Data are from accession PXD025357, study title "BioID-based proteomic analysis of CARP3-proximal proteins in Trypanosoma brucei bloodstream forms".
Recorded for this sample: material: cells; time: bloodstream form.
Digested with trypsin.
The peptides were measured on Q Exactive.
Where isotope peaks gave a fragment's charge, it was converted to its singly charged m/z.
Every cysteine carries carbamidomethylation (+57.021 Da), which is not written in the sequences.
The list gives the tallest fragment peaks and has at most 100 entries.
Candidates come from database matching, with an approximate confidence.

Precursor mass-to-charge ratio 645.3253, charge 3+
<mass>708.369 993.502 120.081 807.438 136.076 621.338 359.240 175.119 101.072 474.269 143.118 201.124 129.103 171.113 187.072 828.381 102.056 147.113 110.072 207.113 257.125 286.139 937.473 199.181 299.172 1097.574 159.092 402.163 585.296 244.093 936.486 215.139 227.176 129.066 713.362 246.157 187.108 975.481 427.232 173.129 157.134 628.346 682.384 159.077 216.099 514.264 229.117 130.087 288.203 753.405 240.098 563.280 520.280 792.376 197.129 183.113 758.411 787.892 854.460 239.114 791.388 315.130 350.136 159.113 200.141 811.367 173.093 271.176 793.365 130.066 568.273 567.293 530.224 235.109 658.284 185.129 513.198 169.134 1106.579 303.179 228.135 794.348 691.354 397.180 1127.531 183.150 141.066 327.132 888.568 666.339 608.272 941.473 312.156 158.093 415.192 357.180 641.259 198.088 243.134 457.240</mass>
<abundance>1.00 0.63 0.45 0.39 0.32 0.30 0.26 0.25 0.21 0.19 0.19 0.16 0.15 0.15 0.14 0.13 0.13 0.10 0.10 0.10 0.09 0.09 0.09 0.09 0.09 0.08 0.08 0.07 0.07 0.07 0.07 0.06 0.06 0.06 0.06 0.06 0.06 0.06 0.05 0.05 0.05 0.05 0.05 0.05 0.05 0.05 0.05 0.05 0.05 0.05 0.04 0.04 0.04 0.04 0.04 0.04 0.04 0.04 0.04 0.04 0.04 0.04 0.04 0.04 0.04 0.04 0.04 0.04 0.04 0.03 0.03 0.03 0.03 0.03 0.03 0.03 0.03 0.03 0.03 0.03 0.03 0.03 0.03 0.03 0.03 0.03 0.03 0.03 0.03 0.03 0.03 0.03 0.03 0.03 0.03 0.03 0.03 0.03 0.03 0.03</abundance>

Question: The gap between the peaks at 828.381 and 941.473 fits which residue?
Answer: The gap comes to 113.092. The residue that fits is leucine or isoleucine (L/I), residue mass 113.084.

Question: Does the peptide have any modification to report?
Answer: The answer is no.

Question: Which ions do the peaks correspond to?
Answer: y1 +R 175.119 | y2 +I 288.203 | y3 +A 359.240 | y4 +D 474.269 | y5 +F 621.338 | y6 +S 708.369 | y7 +V 807.438 | y8 +E 936.486 | y9 +G 993.502 | y10 +I 1106.579 | b2 +GL 171.113 | b3 +Q 299.172 | b4 +Q 427.232 | b5 +S 514.264 | b6 +A 585.296 | b7 +Q 713.362 | b8 +D 828.381 | b9 +I 941.473 | b11 +GE 1127.531 | y1-NH3 158.093 | y4-NH3 457.240 | y9-H2O 975.481 | y12-H2O++ 666.339 | b6-H2O 567.293 | b6-NH3 568.273 | b8-NH3 811.367 | a2 143.118 | a3 271.176 | internal SA-H2O 141.066 | internal AI-CO 157.134 | internal SA 159.077 | internal VS-CO 159.113 | internal AI 185.129 | internal GE 187.072 | internal VS 187.108 | internal QS-H2O 198.088 | internal DI-CO 201.124 | internal SF-CO 207.113 | internal QS 216.099 | internal DI 229.117 | internal SF 235.109 | internal QD 244.093 | internal QQ 257.125 | internal DIG 286.139 | internal AQD 315.130 | internal SFD 350.136 | internal QDI 357.180 | internal SAQD 402.163 | internal QQSA 415.192 | immonium Q 101.072 | immonium E 102.056 | immonium F 120.081

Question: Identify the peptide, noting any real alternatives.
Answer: GLQQSAQDIGEVSFDAIR
Estimated confidence: very high

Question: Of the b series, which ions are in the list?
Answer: b2, b3, b4, b5, b6, b7, b8, b9 and b11.

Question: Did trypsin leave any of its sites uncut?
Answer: The peptide contains none.

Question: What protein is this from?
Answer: Inosine-5'-monophosphate dehydrogenase (P50098), residues 457 to 474.